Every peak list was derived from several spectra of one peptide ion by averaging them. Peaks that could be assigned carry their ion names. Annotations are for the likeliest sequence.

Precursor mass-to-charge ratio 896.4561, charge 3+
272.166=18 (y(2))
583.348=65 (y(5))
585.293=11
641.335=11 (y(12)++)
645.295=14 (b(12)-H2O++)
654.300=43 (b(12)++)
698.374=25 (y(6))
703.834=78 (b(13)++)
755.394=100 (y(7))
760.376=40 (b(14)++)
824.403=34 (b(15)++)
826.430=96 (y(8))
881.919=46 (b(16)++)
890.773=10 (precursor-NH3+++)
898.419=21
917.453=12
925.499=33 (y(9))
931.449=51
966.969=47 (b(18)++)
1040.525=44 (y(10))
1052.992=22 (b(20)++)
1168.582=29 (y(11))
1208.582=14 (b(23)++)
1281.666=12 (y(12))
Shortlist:
  NVVHHSAGEFTQVLQDVAGDPTLPR [90%]
Molecular formula: C117H183N35O38
Residues whose order the peaks leave open: N1-Q12, P21-L23, P24-R25

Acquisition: Taxon: Zea mays. Fragment ions were generated by CID.